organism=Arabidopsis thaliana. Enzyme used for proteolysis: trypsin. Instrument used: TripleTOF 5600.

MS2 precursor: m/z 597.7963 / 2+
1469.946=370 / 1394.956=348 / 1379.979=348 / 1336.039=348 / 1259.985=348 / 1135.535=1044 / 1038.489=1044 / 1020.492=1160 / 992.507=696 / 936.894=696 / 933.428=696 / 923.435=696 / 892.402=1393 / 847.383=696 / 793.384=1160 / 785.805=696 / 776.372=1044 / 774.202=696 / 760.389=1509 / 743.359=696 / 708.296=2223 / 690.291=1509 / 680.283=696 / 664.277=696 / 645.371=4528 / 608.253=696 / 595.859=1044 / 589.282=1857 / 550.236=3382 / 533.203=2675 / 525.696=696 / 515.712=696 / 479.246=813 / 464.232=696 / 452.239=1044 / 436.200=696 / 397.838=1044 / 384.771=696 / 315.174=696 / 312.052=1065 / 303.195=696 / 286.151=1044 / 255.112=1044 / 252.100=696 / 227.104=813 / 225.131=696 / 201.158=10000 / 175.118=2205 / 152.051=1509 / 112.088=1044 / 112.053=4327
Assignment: RDYDGTLAQR
Certainty: 0.99
Formula: C49H79N17O18
Calculated mass: 1193.5789 Da
Error: -0.7 ppm
Precursor neutral mass: 1193.578 Da
Marked peaks:
1469.946=370 none / 1394.956=348 none / 1379.979=348 none / 1336.039=348 none / 1259.985=348 none / 1135.535=1044 none / 1038.489=1044 y9 / 1020.492=1160 b9 / 992.507=696 none / 936.894=696 none / 933.428=696 none / 923.435=696 y8 / 892.402=1393 b8 / 847.383=696 none / 793.384=1160 none / 785.805=696 none / 776.372=1044 none / 774.202=696 none / 760.389=1509 y7 / 743.359=696 y7-NH3 / 708.296=2223 b6 / 690.291=1509 b6-H2O / 680.283=696 none / 664.277=696 none / 645.371=4528 y6 / 608.253=696 none / 595.859=1044 none / 589.282=1857 prec-NH3++ / 550.236=3382 b4 / 533.203=2675 b4-NH3 / 525.696=696 none / 515.712=696 none / 479.246=813 none / 464.232=696 none / 452.239=1044 none / 436.200=696 none / 397.838=1044 none / 384.771=696 none / 315.174=696 none / 312.052=1065 none / 303.195=696 none / 286.151=1044 y2-NH3 / 255.112=1044 b2-NH3 / 252.100=696 none / 227.104=813 none / 225.131=696 none / 201.158=10000 none / 175.118=2205 y1 / 152.051=1509 none / 112.088=1044 immonium R-NH3 / 112.053=4327 none